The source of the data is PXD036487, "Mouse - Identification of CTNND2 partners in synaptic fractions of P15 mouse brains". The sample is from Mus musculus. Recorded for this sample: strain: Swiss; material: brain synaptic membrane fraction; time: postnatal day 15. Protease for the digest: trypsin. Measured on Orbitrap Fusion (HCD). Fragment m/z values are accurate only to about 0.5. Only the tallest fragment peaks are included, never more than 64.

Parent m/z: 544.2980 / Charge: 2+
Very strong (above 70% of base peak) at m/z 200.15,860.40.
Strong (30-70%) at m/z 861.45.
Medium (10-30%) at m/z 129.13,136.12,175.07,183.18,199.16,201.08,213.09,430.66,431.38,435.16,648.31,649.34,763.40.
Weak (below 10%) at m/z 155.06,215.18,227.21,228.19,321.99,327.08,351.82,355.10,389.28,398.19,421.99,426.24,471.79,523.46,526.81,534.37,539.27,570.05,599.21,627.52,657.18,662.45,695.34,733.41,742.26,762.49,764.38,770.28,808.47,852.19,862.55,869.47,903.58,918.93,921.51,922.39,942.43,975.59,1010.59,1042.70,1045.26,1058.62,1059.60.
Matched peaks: 175.07 (y1 +R) | 321.99 (y2 +F) | 435.16 (y3 +I) | 534.37 (y4 +V) | 648.31 (y5 +N) | 763.40 (y6 +D) | 860.40 (y7 +P) | 430.66 (y7++) | 228.19 (b2 +NI) | 200.15 (a2) | 764.38 (y6 isotope) | 861.45 (y7 isotope)
Best candidate: NIPDNVIFR, probability 0.99
Elemental formula: C49H78N14O14
Calculated monoisotopic mass: 1086.5822 Da
Error: -0.7 ppm
Matched intensity: 55%
Bond coverage: 7 of 8
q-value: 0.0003
Precursor neutral mass: 1086.581 Da
Order taken from the database: N1-I2